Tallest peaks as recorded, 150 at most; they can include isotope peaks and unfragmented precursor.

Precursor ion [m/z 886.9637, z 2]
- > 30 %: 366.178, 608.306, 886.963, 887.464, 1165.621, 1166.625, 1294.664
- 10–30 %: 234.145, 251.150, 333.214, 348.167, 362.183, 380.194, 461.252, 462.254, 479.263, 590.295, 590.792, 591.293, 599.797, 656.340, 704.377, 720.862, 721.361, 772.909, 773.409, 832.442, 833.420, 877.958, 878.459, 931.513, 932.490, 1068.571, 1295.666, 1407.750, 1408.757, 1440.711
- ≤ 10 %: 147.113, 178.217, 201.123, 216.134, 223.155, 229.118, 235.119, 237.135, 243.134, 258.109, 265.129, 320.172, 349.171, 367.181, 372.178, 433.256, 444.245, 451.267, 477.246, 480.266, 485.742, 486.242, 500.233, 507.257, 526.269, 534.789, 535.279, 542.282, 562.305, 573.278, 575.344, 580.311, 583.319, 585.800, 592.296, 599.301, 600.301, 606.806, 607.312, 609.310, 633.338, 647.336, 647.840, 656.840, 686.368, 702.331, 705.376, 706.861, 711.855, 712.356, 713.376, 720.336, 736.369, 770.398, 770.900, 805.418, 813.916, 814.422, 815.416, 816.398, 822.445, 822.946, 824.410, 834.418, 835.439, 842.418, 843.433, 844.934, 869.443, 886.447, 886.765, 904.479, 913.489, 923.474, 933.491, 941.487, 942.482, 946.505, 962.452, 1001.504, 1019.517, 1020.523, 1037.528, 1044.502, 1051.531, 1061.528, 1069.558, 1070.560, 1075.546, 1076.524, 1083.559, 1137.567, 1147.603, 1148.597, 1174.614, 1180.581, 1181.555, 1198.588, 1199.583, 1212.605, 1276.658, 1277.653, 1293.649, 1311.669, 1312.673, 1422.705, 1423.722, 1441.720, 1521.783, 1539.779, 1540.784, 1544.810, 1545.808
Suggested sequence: EVHLEPHVQEIEVSK
Estimated probability: 0.99
Lower-ranked matches: none
Monoisotopic mass: 1771.9105 Da; Precursor mass error: +1.3 ppm; Share of listed intensity explained: 85%; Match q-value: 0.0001; Taxon: Macaca mulatta; Order not fixed by the main ion series: none
Matched peaks: y1 +K (147.113), y2 +S (234.145), y3 +V (333.214), y4 +E (462.254), y5 +I (575.344), y6 +E (704.377), y7 +Q (832.442), y8 +V (931.513), y9 +H (1068.571), y9++ (534.789), y10 +P (1165.621), y10++ (583.319), y11 +E (1294.664), y12 +L (1407.750), y13 +H (1544.810), y13++ (772.909), y14++ +V (822.445), b2 +EV (229.118), b3 +H (366.178), b4 +L (479.263), b5 +E (608.306), b7 +PH (842.418), b8 +V (941.487), b9 +Q (1069.558), b9++ (535.279), b10 +E (1198.588), b10++ (599.797), b11 +I (1311.669), b11++ (656.340), b12 +E (1440.711), b12++ (720.862), b13 +V (1539.779), b13++ (770.398), b14++ +S (813.916), y2-H2O (216.134), y4-H2O (444.245), y6-H2O (686.368), y7-NH3 (815.416), y10-H2O (1147.603), y10-NH3 (1148.597), y11-H2O (1276.658), b3-H2O (348.167), b4-H2O (461.252), b5-H2O (590.295), b7-H2O (824.410), b8-H2O (923.474), b9-H2O (1051.531), b9-H2O++ (526.269), b10-H2O (1180.581), b10-NH3 (1181.555), b11-H2O (1293.649), b11-H2O++ (647.336), b12-H2O (1422.705), b12-H2O++ (711.855), b13-H2O (1521.783), a2 (201.123), a4 (451.267), a5 (580.311), a7 (814.422), a8 (913.489), parent-H2O++ (877.958), parent++ (886.963), int HL-CO (223.155), int PH (235.119), int VH (237.135), int LE (243.134), int HL (251.150), int QE (258.109), int HLE-H2O (362.183), int EIE (372.178), int HLE (380.194), int HLEP (477.246), int QEIE (500.233), int PHVQE (591.293), b3-H2O isotope (349.171), b3 isotope (367.181), b4 isotope (480.266), int PHVQE isotope (592.296), b10++ isotope (600.301), b5 isotope (609.310), b11-H2O++ isotope (647.840), b11++ isotope (656.840), y6 isotope (705.376), b12-H2O++ isotope (712.356), b12++ isotope (721.361), b13++ isotope (770.900), y13++ isotope (773.409), y14++ isotope (822.946), parent-H2O++ isotope (878.459), parent++ isotope (887.464), b8 isotope (942.482), b9 isotope (1070.560), y10 isotope (1166.625), b10 isotope (1199.583), y11-H2O isotope (1277.653), y11 isotope (1295.666), b11 isotope (1312.673), y12 isotope (1408.757), b12 isotope (1441.720), b13 isotope (1540.784), y13 isotope (1545.808)

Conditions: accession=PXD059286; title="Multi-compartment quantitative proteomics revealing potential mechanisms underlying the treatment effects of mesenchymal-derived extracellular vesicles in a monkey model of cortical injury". Source species: Macaca mulatta. Experimental condition: material: depleted plasma; health: cortical injury of primary motor cortex; time: 14 days after injury (before second infusion). Digestion was done with trypsin. Spectra were recorded on Orbitrap Fusion Lumos using HCD fragmentation.